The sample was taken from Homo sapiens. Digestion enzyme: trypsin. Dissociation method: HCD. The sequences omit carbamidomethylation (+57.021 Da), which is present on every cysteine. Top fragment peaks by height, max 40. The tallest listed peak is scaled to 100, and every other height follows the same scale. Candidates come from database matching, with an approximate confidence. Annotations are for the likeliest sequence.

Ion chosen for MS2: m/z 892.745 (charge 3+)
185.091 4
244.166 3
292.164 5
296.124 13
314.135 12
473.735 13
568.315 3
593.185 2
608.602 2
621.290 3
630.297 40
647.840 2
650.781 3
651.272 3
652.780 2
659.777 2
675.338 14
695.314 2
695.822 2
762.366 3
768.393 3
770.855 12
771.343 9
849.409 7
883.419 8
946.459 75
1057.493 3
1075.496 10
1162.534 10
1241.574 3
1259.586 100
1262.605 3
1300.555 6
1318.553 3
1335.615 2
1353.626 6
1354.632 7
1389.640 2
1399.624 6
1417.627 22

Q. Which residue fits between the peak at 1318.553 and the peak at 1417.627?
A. Difference 99.074, in line with valine (V) (residue mass 99.068).

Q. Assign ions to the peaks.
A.
675.338  y6
762.366  y7 +S
849.409  y8 +S
946.459  y9 +P
473.735  y9++
1075.496  y10 +E
1162.534  y11 +S
1259.586  y12 +P
630.297  y12++
292.164  b2 +YK
568.315  b4 +YL
768.393  b6 +AE
883.419  b7 +D
1318.553  b11
659.777  b11++
1417.627  b12 +V
1057.493  y10-H2O
1241.574  y12-H2O
621.290  y12-H2O++
1300.555  b11-H2O
650.781  b11-H2O++
651.272  b11-NH3++
1353.626  b12-CH4SO
1399.624  b12-H2O
1389.640  a12
185.091  int PS
296.124  int PSE-H2O
314.135  int PSE
1354.632  b12-CH4SO 13C

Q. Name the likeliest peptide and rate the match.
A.
  YKYLAEDSNM[Oxidation]SVPSEPSSPQSSTR, probability 99%

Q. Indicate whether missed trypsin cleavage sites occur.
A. 1, C-terminal to K2.

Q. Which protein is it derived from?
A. Serine/threonine-protein kinase PRP4 homolog (PRP4K, Q13523), residues 552 to 575.

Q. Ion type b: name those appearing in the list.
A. b2, b4, b6, b7, b11 and b12.

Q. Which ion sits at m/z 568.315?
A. The ion observed at m/z 568.315 is b4. It represents the first 4 residues (YKYL), charge 1+.